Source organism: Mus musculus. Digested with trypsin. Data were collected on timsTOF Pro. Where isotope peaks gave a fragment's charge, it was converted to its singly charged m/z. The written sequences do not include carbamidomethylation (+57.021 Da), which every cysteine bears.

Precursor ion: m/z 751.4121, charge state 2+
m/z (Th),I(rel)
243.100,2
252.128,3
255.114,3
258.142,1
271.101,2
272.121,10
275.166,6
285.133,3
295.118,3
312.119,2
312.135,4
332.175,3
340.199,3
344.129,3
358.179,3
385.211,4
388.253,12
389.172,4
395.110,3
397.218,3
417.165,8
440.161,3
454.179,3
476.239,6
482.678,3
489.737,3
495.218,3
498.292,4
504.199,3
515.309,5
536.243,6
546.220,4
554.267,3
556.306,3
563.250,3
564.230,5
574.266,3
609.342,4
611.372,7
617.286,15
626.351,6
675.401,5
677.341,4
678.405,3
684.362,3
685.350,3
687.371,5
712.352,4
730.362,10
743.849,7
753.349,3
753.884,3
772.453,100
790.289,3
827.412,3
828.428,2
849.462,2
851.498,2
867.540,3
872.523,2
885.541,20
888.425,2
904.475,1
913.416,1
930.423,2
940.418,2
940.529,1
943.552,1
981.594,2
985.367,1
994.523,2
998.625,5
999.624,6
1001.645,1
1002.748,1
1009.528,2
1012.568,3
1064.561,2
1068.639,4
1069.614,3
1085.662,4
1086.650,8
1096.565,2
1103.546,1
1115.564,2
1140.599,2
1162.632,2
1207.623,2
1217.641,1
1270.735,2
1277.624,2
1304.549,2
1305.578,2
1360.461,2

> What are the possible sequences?
SSGGQSLLPSSILQK
Match probability: 0.99
Other possibilities: none found

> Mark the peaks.
258.14 y2-NH3, 271.10 b4-H2O, 272.12 int(PSS), 388.25 y3, 417.17 b5, 498.29 int(PSSIL), 504.20 b6, 617.29 b7, 626.35 int(PSSILQ), 675.40 y6, 712.35 b8-H2O, 730.36 b8, 772.45 y7, 827.41 b9, 867.54 y8-H2O, 885.54 y8, 981.59 y9-NH3, 998.63 y9, 999.62 y9 13C, 1068.64 y10-NH3, 1085.66 y10, 1096.57 b12-H2O, 1270.74 y12

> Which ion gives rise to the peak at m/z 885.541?
m/z 885.541 is labelled y8, which refers to the last 8 residues (LPSSILQK), charge 1+.

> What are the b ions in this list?
b5, b6, b7, b8 and b9.

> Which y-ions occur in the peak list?
y3, y6, y7, y8, y9, y10 and y12.